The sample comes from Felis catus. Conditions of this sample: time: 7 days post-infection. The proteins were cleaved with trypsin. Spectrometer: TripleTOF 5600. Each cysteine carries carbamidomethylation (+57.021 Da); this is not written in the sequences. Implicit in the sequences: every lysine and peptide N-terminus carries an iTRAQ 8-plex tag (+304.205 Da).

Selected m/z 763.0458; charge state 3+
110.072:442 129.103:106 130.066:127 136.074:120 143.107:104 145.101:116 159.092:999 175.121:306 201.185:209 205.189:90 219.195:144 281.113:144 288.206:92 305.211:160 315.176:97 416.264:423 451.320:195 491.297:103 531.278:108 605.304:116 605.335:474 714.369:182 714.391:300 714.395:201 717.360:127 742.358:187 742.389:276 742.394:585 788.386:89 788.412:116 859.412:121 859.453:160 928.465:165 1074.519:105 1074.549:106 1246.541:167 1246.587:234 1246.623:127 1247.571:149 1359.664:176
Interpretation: WGGHWLGDNTAAWDQLR (prob. 99%)
Molecular formula: C97[13C]7H147N30[15N]O28 | Calculated monoisotopic mass: 2286.1237 Da | Mass error: -3.6 ppm | Backbone bonds with an ion: 13 of 16 | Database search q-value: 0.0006 | Protein's organism: Felis catus | Stretches of unproven order: G7-D8, N9-T10
Assignments:
110.072 442 imm. H
129.103 106 n/a
130.066 127 n/a
136.074 120 n/a
143.107 104 n/a
145.101 116 n/a
159.092 999 imm. W
175.121 306 y1
201.185 209 n/a
205.189 90 n/a
219.195 144 n/a
281.113 144 n/a
288.206 92 y2
305.211 160 intact tag
315.176 97 n/a
416.264 423 y3
451.320 195 n/a
491.297 103 b1
531.278 108 y4
605.304 116 n/a
605.335 474 b3
714.369 182 n/a
714.391 300 n/a
714.395 201 n/a
717.360 127 y5
742.358 187 n/a
742.389 276 n/a
742.394 585 b4
788.386 89 n/a
788.412 116 y6
859.412 121 n/a
859.453 160 y7
928.465 165 b5
1074.519 105 y9
1074.549 106 n/a
1246.541 167 n/a
1246.587 234 y11
1246.623 127 n/a
1247.571 149 n/a
1359.664 176 y12